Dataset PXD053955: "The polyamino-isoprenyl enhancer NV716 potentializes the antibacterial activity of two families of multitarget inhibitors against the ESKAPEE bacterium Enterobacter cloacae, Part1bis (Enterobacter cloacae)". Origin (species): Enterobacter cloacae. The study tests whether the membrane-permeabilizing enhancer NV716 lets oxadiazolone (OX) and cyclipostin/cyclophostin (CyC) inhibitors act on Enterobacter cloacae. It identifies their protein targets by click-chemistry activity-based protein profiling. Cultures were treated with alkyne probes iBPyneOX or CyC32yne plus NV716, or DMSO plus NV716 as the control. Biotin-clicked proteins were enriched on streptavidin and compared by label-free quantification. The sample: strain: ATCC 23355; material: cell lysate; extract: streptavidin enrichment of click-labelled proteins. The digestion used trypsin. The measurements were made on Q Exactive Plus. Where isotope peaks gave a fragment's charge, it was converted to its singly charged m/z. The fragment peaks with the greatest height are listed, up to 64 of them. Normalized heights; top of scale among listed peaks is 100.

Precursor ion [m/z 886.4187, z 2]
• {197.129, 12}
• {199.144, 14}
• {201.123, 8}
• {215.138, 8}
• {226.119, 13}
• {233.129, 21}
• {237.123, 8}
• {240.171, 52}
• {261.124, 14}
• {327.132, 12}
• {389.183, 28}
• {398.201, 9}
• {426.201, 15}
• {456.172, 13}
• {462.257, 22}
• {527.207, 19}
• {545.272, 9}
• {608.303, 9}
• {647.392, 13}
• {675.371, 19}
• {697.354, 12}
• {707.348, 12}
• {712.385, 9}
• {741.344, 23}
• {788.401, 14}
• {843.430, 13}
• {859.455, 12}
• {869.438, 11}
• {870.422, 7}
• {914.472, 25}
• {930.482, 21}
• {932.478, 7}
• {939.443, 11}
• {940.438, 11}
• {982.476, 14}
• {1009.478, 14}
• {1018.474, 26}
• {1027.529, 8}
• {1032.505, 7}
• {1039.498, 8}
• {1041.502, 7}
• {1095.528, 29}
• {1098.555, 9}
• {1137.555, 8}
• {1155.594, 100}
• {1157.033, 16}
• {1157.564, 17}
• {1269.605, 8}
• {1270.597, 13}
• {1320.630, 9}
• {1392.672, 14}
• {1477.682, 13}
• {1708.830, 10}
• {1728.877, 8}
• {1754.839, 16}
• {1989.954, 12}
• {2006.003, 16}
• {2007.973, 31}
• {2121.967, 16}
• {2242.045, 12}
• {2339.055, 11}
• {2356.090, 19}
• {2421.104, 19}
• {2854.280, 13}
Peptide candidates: {"[-17.0265]-QGTDAAM[+15.9949]ALAMGHVMLR": 0.90}
Mods: cyclisation to pyroglutamate on the N-terminus and oxidation on M7; Calculated mass: 1770.8215 Da; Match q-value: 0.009; From protein: nitrate reductase (quinone) (HWQ14_14855, A0A7H8UGL1); Location: 300-316; Protein's organism: Enterobacter cloacae; Neutral mass: 1770.823 Da; Stretches of unproven order: Q1-A5, G12-R17
Fragment assignments: 712.385 y6+ | 843.430 y7+ | 914.472 y8+ | 1027.529 y9+ | 1098.555 y10+ | 456.172 b5+ | 527.207 b6+